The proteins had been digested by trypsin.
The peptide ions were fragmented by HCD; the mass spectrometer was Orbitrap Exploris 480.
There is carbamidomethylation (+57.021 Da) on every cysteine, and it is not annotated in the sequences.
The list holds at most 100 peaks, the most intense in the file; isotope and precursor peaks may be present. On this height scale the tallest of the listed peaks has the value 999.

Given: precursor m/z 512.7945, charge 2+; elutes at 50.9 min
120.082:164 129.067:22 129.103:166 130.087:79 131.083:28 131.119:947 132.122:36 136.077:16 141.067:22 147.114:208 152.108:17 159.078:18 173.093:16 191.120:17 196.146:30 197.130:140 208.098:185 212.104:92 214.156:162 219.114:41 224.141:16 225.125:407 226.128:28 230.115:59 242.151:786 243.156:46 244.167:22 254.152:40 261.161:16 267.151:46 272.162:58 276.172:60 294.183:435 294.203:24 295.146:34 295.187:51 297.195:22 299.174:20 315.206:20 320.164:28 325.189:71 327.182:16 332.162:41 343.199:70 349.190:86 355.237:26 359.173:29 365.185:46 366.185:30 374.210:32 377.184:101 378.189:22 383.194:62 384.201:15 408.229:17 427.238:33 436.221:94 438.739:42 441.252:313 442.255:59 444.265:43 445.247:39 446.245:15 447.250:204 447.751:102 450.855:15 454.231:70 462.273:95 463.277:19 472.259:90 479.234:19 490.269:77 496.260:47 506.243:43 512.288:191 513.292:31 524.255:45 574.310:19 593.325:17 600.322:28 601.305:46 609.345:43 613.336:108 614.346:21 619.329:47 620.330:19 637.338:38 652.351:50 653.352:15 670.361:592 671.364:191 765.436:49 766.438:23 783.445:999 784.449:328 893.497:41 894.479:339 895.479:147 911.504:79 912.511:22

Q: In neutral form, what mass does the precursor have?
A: It is 1023.574 Da, since (m/z − 1.00728) × 2 gives that value.

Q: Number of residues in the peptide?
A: It contains 9 residues.

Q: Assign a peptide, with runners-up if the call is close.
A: LQLGTAFFK (almost certain)

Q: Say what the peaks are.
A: 120.082 = imm F | 129.103 = y1-H2O | 130.087 = y1-NH3 | 131.083 = int GT-CO | 141.067 = int GT-H2O | 147.114 = y1 | 159.078 = int GT | 173.093 = int TA | 191.120 = int AF-CO | 212.104 = int GTA-H2O | 214.156 = a2 | 219.114 = int AF | 224.141 = b2-H2O | 225.125 = b2-NH3 | 226.128 = b2-NH3 13C | 230.115 = int GTA | 242.151 = b2 | 243.156 = b2 13C | 254.152 = int LGT-H2O | 267.151 = int FF-CO | 272.162 = int LGT | 276.172 = y2-H2O | 294.183 = y2 | 295.146 = int FF | 295.187 = y2 13C | 299.174 = int QLG | 320.164 = int TAF | 343.199 = int LGTA | 355.237 = b3 | 366.185 = int AFF | 377.184 = int GTAF | 378.189 = int GTAF 13C | 441.252 = y3 | 442.255 = y3 13C | 447.250 = y8-H2O^2 | 447.751 = y8-H2O^2 13C | 613.336 = y5 | 652.351 = y6-H2O | 653.352 = y6-H2O 13C | 670.361 = y6 | 671.364 = y6 13C | 765.436 = y7-H2O | 766.438 = y7-H2O 13C | 783.445 = y7 | 784.449 = y7 13C | 893.497 = y8-H2O | 894.479 = y8-NH3 | 895.479 = y8-NH3 13C | 911.504 = y8 | 912.511 = y8 13C

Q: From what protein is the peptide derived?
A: Cleavage and polyadenylation specificity factor subunit 5 (LOC113508922, A0A7E5X3X5), residues 97 to 105.

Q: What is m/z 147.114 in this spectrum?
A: That peak, m/z 147.114, is y1: the last residue (K), charge 1+.